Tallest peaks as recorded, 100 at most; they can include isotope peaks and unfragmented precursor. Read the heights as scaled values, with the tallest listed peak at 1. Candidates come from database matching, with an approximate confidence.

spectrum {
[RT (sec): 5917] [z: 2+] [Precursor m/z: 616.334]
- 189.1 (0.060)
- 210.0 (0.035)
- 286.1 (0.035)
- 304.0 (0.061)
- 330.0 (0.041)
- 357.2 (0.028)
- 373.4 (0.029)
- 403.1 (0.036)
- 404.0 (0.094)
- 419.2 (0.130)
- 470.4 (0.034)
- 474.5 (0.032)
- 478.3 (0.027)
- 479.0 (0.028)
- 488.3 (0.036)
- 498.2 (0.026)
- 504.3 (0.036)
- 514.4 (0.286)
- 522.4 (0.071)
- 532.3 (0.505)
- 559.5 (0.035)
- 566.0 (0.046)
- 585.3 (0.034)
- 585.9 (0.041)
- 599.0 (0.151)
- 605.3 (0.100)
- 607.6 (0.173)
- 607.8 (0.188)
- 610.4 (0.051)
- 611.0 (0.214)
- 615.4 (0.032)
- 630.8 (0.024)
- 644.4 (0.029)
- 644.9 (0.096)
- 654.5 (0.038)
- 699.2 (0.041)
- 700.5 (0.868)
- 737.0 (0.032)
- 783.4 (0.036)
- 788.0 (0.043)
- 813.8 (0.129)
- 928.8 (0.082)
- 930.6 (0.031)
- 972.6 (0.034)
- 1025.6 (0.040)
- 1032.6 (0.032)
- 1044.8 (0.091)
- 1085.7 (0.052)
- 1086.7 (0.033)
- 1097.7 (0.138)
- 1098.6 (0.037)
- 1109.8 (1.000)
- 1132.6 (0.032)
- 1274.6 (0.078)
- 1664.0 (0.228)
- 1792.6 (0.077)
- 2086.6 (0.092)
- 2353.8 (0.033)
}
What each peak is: y3+ 373.4, y4+ 474.5, y6+ 700.5, y7+ 813.8, y8+ 928.8, y9++ 522.4, y10++ 566.0, b2+ 189.1, b3+ 304.0, b4+ 419.2, b5+ 532.3, b9+ 972.6, b10+ 1085.7, y5-H2O+ 585.3, y9-H2O+ 1025.6, b3-H2O+ 286.1, b5-H2O+ 514.4, a5+ 504.3, p-H2O++ 607.6, b10+ isotope 1086.7
Leading candidate: TSDDLPETLLK
P(correct): 0.99
Calculated mass: 1230.6343 Da | Backbone bonds with an ion: 9 of 10 | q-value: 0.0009 | Source protein: Uncharacterized protein (dnl_24960, A0A975GGF0) | Position in protein: 106-116 | Neutral mass: 1230.653 Da | Stretches of unproven order: P6-E7

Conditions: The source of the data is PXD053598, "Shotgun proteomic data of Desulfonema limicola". The sample was sourced from Desulfonema limicola str. Jadebusen. Recorded for this sample: strain: Jadebusen; material: cells; extract: whole-cell urea/thiourea lysate, tryptic in-solution digest (shotgun). The proteins had been digested by trypsin. MS instrument: Bruker Daltonics amaZon series. Fragment masses are of low resolution, good to about 0.5 m/z.